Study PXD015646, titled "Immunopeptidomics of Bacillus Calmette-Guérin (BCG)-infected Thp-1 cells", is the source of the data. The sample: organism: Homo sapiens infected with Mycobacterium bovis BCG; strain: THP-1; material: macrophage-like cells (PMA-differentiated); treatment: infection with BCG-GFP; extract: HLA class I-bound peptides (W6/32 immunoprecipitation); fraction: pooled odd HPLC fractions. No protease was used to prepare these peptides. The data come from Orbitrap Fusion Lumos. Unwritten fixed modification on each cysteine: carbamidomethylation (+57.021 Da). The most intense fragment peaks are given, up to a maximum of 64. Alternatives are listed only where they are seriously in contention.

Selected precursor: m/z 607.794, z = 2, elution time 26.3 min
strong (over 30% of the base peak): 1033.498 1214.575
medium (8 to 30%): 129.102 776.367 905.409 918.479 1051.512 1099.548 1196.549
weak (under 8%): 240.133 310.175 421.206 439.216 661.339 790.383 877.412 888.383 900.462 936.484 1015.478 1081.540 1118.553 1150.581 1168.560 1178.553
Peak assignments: 310.175 y2, 439.216 y3, 1099.548 y8, 661.339 b5, 776.367 b6, 905.409 b7, 1033.498 b8, 421.206 y3-H2O, 1081.540 y8-H2O, 888.383 b7-NH3, 877.412 a7, 1214.575 p
Match: DFRNKDEKY
Conf.: 0.99
Elemental formula: C53H79N15O18
Calculated monoisotopic mass: 1213.5728 Da
Bond coverage: 5 of 8
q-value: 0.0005